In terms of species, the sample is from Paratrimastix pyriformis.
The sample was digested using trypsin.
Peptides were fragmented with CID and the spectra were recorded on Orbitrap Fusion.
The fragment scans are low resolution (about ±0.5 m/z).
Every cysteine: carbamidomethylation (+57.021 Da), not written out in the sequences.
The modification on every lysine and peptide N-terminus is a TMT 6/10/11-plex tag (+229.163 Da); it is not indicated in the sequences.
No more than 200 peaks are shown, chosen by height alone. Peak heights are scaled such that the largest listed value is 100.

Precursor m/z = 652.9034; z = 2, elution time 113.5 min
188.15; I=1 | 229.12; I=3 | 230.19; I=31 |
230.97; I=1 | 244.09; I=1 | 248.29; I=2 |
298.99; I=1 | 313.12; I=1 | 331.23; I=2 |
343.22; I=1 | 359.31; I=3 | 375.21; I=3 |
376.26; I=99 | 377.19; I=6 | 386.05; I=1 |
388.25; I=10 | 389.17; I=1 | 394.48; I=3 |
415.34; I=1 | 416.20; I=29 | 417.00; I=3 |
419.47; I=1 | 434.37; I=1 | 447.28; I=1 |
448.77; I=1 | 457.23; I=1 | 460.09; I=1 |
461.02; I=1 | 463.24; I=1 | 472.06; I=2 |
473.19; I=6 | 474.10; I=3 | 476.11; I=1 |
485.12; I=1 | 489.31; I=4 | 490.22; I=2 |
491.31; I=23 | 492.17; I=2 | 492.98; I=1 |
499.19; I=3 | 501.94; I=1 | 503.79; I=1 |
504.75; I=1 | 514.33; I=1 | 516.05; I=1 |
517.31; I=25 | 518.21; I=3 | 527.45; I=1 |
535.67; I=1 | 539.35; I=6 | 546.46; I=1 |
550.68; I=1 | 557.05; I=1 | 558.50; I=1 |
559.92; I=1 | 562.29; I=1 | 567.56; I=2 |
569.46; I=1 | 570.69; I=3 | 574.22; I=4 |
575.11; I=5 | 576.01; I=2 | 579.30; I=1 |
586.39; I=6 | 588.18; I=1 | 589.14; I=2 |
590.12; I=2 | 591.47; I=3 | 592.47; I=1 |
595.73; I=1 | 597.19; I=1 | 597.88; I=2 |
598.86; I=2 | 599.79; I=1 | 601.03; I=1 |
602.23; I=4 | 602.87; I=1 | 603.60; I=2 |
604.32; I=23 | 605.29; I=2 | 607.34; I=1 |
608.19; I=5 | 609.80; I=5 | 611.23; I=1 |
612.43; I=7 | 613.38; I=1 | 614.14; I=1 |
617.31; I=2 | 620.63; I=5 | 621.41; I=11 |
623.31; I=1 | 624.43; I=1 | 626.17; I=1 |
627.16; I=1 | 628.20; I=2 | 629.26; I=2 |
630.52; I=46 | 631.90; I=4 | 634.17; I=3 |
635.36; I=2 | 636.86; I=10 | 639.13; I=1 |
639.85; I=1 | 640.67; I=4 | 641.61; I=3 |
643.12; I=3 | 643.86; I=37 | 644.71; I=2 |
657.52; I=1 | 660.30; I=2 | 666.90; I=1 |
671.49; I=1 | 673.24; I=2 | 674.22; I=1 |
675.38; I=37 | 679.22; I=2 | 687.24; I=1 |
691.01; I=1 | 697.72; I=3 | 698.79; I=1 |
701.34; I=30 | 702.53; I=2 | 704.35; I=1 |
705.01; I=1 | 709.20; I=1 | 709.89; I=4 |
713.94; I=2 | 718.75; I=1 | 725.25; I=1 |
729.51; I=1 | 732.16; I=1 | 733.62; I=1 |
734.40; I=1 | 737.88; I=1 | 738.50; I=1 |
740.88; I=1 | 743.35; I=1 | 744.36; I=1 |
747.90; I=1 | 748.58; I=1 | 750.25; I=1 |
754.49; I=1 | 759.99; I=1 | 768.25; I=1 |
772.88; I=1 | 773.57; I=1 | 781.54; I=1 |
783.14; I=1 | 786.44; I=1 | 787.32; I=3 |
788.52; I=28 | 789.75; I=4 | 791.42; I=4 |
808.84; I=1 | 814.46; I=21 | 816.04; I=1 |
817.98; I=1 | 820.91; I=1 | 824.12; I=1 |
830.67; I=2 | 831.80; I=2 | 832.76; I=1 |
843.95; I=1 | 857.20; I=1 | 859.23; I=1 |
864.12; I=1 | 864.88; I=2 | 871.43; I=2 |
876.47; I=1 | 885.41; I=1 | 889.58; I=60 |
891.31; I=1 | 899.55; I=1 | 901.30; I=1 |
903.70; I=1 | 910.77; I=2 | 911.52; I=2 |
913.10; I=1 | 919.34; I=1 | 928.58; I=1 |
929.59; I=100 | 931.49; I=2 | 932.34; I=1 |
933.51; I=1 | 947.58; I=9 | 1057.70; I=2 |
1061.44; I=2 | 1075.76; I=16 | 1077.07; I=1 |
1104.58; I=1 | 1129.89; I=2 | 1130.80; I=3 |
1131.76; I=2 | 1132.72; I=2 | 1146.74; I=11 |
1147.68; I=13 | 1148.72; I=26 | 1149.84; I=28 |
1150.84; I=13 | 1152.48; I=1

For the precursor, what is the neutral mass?
Computed: 1303.792 Da. Method: (m/z − 1.00728) × 2.

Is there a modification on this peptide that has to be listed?
No.

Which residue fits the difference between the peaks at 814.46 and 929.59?
Spacing 115.13 -> aspartate (D), residue mass 115.03.

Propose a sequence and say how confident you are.
WTLALDK
Estimated confidence: 0.99

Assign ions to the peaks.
[(376.26, "y1"), (491.31, "y2"), (604.32, "y3"), (675.38, "y4"), (788.52, "y5"), (889.58, "y6"), (416.20, "b1"), (517.31, "b2"), (630.52, "b3"), (701.34, "b4"), (814.46, "b5"), (929.59, "b6"), (359.31, "y1-NH3"), (473.19, "y2-H2O"), (586.39, "y3-H2O"), (499.19, "b2-H2O"), (612.43, "b3-H2O"), (388.25, "a1"), (489.31, "a2"), (643.86, "parent-H2O^2"), (377.19, "y1+i"), (417.00, "b1+i"), (492.17, "y2+i"), (518.21, "b2+i"), (605.29, "y3+i"), (613.38, "b3-H2O+i"), (702.53, "b4+i")]

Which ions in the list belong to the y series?
y1, y2, y3, y4, y5 and y6.

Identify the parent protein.
Ubiquitin-activating enzyme E1 1 (PAPYR_7230, A0ABQ8UG07), residues 895 to 901.

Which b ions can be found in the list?
b1, b2, b3, b4, b5 and b6.